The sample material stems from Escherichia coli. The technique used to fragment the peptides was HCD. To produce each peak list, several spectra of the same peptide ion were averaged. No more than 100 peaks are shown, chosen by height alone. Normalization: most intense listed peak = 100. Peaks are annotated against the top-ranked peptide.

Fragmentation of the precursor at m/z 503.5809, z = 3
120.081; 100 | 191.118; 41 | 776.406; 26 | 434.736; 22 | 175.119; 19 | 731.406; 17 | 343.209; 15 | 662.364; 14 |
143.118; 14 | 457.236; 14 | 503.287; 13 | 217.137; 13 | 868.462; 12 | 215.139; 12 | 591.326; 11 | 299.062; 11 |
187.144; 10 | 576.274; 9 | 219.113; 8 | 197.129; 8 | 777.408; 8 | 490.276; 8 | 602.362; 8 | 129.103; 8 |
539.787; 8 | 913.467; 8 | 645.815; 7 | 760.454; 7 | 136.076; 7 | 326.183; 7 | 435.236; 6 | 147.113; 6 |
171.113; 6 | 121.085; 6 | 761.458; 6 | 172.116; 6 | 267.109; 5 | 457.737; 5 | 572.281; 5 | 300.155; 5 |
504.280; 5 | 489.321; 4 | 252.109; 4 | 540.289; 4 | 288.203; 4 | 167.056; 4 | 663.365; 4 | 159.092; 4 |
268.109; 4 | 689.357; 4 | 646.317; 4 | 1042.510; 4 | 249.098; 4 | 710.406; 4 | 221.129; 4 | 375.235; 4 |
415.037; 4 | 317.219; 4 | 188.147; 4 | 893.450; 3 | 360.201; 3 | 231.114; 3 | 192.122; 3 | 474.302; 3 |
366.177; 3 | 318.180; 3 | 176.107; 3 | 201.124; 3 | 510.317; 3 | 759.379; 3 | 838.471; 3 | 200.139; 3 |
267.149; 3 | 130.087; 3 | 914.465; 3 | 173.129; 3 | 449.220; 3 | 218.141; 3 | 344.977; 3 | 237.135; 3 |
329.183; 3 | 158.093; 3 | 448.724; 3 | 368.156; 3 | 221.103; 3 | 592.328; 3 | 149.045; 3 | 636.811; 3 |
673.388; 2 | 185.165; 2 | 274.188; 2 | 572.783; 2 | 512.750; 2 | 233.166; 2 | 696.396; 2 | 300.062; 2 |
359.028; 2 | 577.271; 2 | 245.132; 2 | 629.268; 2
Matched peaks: 175.119 [y1 +R], 343.209 [y3 +PA], 490.276 [y4 +F], 591.326 [y5 +T], 662.364 [y6 +A], 776.406 [y7 +N], 913.467 [y8 +H], 457.236 [y8^2+], 1042.510 [y9 +E], 572.281 [y10^2+ +T], 645.815 [y11^2+ +F], 219.113 [b2 +AF], 366.177 [b3 +F], 158.093 [y1-NH3], 326.183 [y3-NH3], 759.379 [y7-NH3], 448.724 [y8-NH3^2+], 512.750 [y9-H2O^2+], 636.811 [y11-H2O^2+], 449.220 [b4-H2O], 191.118 [a2], 217.137 [internal-FP-CO], 245.132 [internal-FP], 249.098 [internal-EH-H2O], 252.109 [internal-HN], 267.109 [internal-EH], 368.156 [internal-TEH], 120.081 [F immonium], 121.085 [F immonium iso1], 192.122 [a2 iso1], 218.141 [internal-FP-CO iso1], 457.737 [y8^2+ iso1], 572.783 [y10^2+ iso1], 592.328 [y5 iso1], 646.317 [y11^2+ iso1], 663.365 [y6 iso1], 777.408 [y7 iso1], 914.465 [y8 iso1]
Proposed sequence: AFFTEHNATFPAR
Confidence: secure
Modifications: none
Molecular formula: C70H97N19O19
Theoretical neutral mass: 1507.7208 Da
Cleavages seen: 10 of 12
Species: Escherichia coli